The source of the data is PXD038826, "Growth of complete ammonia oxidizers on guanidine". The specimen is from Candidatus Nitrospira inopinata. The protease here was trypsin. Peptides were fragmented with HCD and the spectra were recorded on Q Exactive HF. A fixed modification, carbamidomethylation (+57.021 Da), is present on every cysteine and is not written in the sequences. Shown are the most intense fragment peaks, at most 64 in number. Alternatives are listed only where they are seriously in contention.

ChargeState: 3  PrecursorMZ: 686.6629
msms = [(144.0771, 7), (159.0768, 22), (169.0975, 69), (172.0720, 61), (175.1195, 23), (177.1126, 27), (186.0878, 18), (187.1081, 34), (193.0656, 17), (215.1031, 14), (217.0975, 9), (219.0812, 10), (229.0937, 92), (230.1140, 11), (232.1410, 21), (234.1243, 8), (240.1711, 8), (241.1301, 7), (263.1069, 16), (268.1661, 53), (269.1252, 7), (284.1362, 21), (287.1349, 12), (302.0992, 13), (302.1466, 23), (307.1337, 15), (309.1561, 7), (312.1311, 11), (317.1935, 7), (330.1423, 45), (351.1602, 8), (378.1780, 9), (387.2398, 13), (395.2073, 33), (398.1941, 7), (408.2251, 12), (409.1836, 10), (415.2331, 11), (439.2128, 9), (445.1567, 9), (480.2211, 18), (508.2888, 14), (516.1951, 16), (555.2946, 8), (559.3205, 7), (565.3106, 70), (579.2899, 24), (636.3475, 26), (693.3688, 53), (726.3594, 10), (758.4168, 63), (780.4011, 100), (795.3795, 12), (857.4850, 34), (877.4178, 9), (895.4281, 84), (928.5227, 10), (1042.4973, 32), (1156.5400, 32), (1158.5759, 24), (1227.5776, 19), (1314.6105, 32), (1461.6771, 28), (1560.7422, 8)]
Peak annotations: y8 = 780.4011; b3 = 229.0937; y9 = 895.4281; y5 = 565.3106; internal PA = 169.0975; b2 = 172.0720; internal PAV = 268.1661; y7 = 693.3688; b4 = 330.1423; y3 = 395.2073; y10 = 1042.4973; y13 = 1314.6105; y11 = 1156.5400; y14 = 1461.6771; y6 = 636.3475; b7-18 = 579.2899; a4 = 302.1466; y1 = 175.1195; internal GT = 159.0768; y2 = 232.1410; y12 = 1227.5776; b6-18 = 480.2211; internal AN = 186.0878; y4 = 508.2888; internal PAVF = 415.2331; internal AGT = 230.1140; b4-18 = 312.1311; b5-18 = 409.1836; b8-18 = 726.3594; y9-18^2 = 439.2128; y3-17 = 378.1780; y9-18 = 877.4178; y15 = 1560.7422; a2 = 144.0771
Putative peptide: (carb)-GAGTPAVFSANFDSGAGLYGR (prob. 75%)
Measured neutral mass: 2056.967 Da